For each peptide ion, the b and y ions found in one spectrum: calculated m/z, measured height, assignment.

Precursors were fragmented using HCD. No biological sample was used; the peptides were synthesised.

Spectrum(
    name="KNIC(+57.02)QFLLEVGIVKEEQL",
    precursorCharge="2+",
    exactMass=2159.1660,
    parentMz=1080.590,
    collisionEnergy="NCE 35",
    ms2=[(132.10, 6, "y1"), (260.16, 15, "y2"), (356.23, 44, "b3"), (516.26, 18, "b4"), (573.80, 23, "b9^2+"), (623.34, 5, "b10^2+"), (644.32, 26, "b5"), (646.34, 100, "y5"), (651.85, 8, "b11^2+"), (745.41, 47, "y6"), (791.39, 44, "b6"), (858.49, 10, "y7"), (886.49, 24, "b15^2+"), (904.47, 56, "b7"), (915.51, 31, "y8"), (951.01, 15, "b16^2+"), (959.52, 6, "y16^2+"), (1014.58, 18, "y9"), (1017.55, 37, "b8"), (1143.63, 13, "y10"), (1146.60, 34, "b9"), (1245.67, 19, "b10"), (1256.71, 8, "y11"), (1302.69, 31, "b11"), (1415.77, 8, "b12")]
)

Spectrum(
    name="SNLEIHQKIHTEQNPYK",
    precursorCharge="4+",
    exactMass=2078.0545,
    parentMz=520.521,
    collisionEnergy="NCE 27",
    ms2=[(147.11, 5, "y1"), (202.08, 21, "b2"), (315.17, 2, "b3"), (407.23, 4, "y3"), (508.26, 16, "y12^3+"), (508.74, 1, "y8^2+"), (545.96, 31, "y13^3+"), (588.97, 22, "y14^3+"), (626.67, 100, "y15^3+"), (649.33, 1, "y5"), (664.68, 25, "y16^3+"), (693.36, 6, "y11^2+"), (761.89, 7, "y12^2+"), (778.37, 2, "y6"), (818.43, 6, "y13^2+"), (836.92, 2, "b14^2+"), (879.42, 2, "y7"), (882.96, 2, "y14^2+")]
)

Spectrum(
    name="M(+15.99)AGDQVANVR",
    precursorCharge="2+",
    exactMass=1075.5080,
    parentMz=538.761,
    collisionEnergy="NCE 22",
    ms2=[(175.12, 21, "y1"), (219.08, 95, "b2"), (274.19, 21, "y2"), (276.10, 11, "b3"), (388.23, 32, "y3"), (391.13, 32, "b4"), (459.27, 100, "y4"), (519.19, 21, "b5"), (558.34, 53, "y5"), (618.26, 26, "b6"), (686.39, 32, "y6"), (689.29, 11, "b7"), (801.42, 21, "y7"), (858.44, 74, "y8"), (902.40, 5, "b9"), (929.48, 16, "y9")]
)

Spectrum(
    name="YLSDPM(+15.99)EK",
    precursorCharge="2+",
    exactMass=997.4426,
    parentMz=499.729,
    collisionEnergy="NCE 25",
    ms2=[(277.15, 41, "b2"), (364.19, 3, "b3"), (418.20, 3, "y7^2+"), (479.21, 3, "b4"), (520.24, 41, "y4"), (635.27, 6, "y5"), (722.30, 100, "y6"), (723.30, 27, "b6"), (835.39, 11, "y7")]
)

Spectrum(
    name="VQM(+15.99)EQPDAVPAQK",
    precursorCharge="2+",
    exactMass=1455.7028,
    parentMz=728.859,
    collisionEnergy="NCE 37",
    ms2=[(147.11, 3, "y1"), (228.13, 17, "b2"), (275.17, 9, "y2"), (346.21, 7, "y3"), (375.17, 5, "b3"), (443.26, 100, "y4"), (504.21, 3, "b4"), (542.33, 4, "y5"), (613.37, 4, "y6"), (632.27, 1, "b5"), (728.39, 2, "y7"), (825.45, 16, "y8")]
)

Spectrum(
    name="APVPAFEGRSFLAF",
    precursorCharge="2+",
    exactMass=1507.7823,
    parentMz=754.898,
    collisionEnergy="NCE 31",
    ms2=[(166.09, 9, "y1"), (169.10, 69, "b2"), (237.12, 9, "y2"), (268.17, 23, "b3"), (365.22, 3, "b4"), (436.26, 1, "b5"), (580.30, 2, "b11^2+"), (621.32, 37, "y11^2+"), (636.84, 3, "b12^2+"), (670.85, 3, "y12^2+"), (672.36, 2, "b13^2+"), (797.43, 10, "y7"), (926.47, 9, "y8"), (1073.54, 15, "y9"), (1144.58, 12, "y10"), (1159.59, 2, "b11"), (1241.63, 100, "y11"), (1272.67, 1, "b12"), (1340.70, 8, "y12")]
)

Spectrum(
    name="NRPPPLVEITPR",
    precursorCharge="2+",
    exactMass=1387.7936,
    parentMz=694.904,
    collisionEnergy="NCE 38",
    ms2=[(175.12, 8, "y1"), (271.15, 73, "b2"), (272.17, 11, "y2"), (373.22, 3, "y3"), (387.73, 2, "b7^2+"), (452.26, 4, "b8^2+"), (462.78, 6, "y8^2+"), (486.30, 18, "y4"), (511.31, 24, "y9^2+"), (559.83, 19, "y10^2+"), (615.35, 5, "y5"), (637.88, 2, "y11^2+"), (675.39, 12, "b6"), (714.41, 6, "y6"), (774.46, 7, "b7"), (827.50, 3, "y7"), (903.50, 26, "b8"), (924.55, 21, "y8"), (1016.59, 4, "b9"), (1021.60, 21, "y9"), (1117.64, 5, "b10"), (1118.66, 100, "y10")]
)

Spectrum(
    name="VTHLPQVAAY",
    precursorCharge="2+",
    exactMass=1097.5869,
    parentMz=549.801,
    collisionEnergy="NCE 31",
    ms2=[(182.08, 100, "y1"), (201.12, 2, "b2"), (253.12, 45, "y2"), (324.16, 4, "y3"), (338.18, 23, "b3"), (338.69, 19, "b6^2+"), (388.23, 16, "b7^2+"), (423.75, 11, "b8^2+"), (451.27, 38, "b4"), (459.26, 2, "b9^2+"), (676.38, 27, "b6"), (775.45, 19, "b7"), (846.48, 23, "b8"), (917.52, 14, "b9")]
)

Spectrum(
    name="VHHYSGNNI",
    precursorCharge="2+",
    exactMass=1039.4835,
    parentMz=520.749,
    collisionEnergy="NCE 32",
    ms2=[(132.10, 21, "y1"), (237.13, 50, "b2"), (246.14, 22, "y2"), (269.13, 2, "b4^2+"), (312.65, 13, "b5^2+"), (341.16, 8, "b6^2+"), (374.19, 100, "b3"), (398.18, 55, "b7^2+"), (455.20, 38, "b8^2+"), (537.26, 39, "b4"), (624.29, 19, "b5"), (681.31, 20, "b6"), (795.35, 75, "b7"), (804.36, 6, "y7"), (909.40, 45, "b8")]
)

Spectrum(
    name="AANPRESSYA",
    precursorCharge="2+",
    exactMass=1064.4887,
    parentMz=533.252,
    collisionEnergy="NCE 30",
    ms2=[(143.08, 40, "b2"), (253.12, 45, "y2"), (257.12, 16, "b3"), (405.19, 6, "y7^2+"), (407.20, 3, "b8^2+"), (462.21, 10, "y8^2+"), (488.73, 5, "b9^2+"), (497.73, 3, "y9^2+"), (639.32, 3, "b6"), (712.33, 3, "y6"), (726.35, 11, "b7"), (809.38, 100, "y7"), (813.38, 86, "b8"), (923.42, 55, "y8"), (976.45, 24, "b9"), (994.46, 5, "y9")]
)

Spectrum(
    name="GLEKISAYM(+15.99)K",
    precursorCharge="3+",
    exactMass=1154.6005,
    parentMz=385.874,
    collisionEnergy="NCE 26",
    ms2=[(147.11, 20, "y1"), (171.11, 36, "b2"), (229.11, 3, "y3^2+"), (264.63, 2, "y4^2+"), (294.15, 30, "y2"), (300.16, 4, "b3"), (308.14, 3, "y5^2+"), (428.25, 4, "b4"), (428.73, 30, "y7^2+"), (457.21, 50, "y3"), (493.25, 53, "y8^2+"), (528.25, 38, "y4"), (541.33, 11, "b5"), (549.80, 2, "y9^2+"), (615.28, 100, "y5"), (628.37, 7, "b6"), (699.40, 2, "b7"), (728.36, 71, "y6")]
)

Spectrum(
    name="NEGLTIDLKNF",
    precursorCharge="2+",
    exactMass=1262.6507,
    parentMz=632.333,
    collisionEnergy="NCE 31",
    ms2=[(166.09, 9, "y1"), (244.09, 100, "b2"), (280.13, 16, "y2"), (301.11, 78, "b3"), (408.22, 34, "y3"), (414.20, 14, "b4"), (515.25, 6, "b5"), (521.31, 21, "y4"), (636.34, 26, "y5"), (743.36, 3, "b7"), (749.42, 14, "y6"), (850.47, 30, "y7"), (963.55, 4, "y8"), (984.54, 2, "b9"), (1020.57, 27, "y9")]
)

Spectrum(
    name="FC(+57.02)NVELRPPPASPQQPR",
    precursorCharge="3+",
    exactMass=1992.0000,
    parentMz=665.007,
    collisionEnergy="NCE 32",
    ms2=[(175.12, 13, "y1"), (272.17, 4, "y2"), (308.11, 26, "b2"), (313.17, 4, "y5^2+"), (422.15, 7, "b3"), (460.23, 4, "b7^2+"), (489.26, 6, "y9^2+"), (537.79, 7, "y10^2+"), (615.84, 7, "y11^2+"), (625.34, 9, "y5"), (672.38, 24, "y12^2+"), (736.90, 46, "y13^2+"), (786.44, 33, "y14^2+"), (843.46, 100, "y15^2+"), (880.46, 9, "y8"), (923.47, 26, "y16^2+"), (1016.50, 4, "b8"), (1074.57, 15, "y10")]
)